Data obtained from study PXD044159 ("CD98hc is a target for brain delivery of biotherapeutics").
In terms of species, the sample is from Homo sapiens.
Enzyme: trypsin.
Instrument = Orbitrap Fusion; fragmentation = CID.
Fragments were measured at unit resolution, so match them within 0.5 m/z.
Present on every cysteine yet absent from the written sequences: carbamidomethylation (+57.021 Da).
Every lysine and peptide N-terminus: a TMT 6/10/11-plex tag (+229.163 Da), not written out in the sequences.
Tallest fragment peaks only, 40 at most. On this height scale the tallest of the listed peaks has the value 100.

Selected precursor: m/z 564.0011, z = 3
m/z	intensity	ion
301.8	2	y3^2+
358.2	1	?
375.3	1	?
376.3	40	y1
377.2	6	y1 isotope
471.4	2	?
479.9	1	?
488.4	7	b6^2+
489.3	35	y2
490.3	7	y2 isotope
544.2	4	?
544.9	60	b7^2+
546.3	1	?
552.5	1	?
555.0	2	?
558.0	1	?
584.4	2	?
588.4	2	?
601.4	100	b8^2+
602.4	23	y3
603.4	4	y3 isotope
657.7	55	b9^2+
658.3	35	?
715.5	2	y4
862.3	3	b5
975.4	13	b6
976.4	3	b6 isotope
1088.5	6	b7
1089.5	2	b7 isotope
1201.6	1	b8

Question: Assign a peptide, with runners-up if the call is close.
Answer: {"ICDDELILIK": 0.90, "MLEEEILNLK": 0.05}
Another sequence also explains some of the peaks.

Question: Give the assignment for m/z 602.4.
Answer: The m/z 602.4 peak is y3, meaning the last 3 residues (LIK), charge 1+.

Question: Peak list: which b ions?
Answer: b5, b6, b7, b8 and b9.

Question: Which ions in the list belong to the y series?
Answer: y1, y2, y3 and y4.

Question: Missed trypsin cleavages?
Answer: No missed sites.